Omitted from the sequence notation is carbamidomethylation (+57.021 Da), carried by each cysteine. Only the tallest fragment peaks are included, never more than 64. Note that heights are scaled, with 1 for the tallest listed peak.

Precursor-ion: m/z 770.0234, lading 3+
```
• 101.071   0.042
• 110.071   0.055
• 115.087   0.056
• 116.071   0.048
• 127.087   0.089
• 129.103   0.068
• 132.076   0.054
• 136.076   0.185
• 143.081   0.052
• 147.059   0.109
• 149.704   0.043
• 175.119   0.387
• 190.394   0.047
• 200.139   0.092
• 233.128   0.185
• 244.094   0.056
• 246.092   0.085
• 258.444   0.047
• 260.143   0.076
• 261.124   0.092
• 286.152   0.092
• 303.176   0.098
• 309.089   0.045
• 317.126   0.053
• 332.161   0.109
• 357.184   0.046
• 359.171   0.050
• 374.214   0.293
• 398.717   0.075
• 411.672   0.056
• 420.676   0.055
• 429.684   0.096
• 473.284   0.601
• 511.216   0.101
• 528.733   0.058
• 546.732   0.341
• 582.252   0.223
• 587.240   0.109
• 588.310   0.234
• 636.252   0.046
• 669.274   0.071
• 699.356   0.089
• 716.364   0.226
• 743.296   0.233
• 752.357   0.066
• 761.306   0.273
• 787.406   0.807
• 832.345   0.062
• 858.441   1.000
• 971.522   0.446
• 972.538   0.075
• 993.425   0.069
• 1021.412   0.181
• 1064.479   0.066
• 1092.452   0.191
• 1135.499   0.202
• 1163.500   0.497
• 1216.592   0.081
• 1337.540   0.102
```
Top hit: (+43.01)-ADRDESSPYAAMLAAQDVAQR, probability 0.90
PTMs: carbamylation on the N-terminus
Calculated mass: 2307.0550 Da
Intensity explained: 55%
Protein match: Small ribosomal subunit protein uS11 (RPS14, P62263)
Order not shown by the fragments: A1-M12
Ion assignments: Imm-Q = 101.071, int AA-CO = 115.087, Imm-Y = 136.076, int AA = 143.081, y1 = 175.119, int PY-CO = 233.128, int QD = 244.094, int PY = 261.124, y2-NH3 = 286.152, y2 = 303.176, int PYA = 332.161, y3-NH3 = 357.184, y3 = 374.214, y4 = 473.284, y5 = 588.310, b12^2+ = 669.274, y6 = 716.364, y7 = 787.406, y8 = 858.441, y9 = 971.522, b12 = 1337.540

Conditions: Species: Homo sapiens. Experimental condition: strain: primary human umbilical vein endothelial cells (HUVEC); material: cells; extract: nuclear protein fraction; treatment: untreated control; method: Q Exactive, data-dependent label-free. The protein sample was treated with trypsin for digestion. Fragmentation: HCD.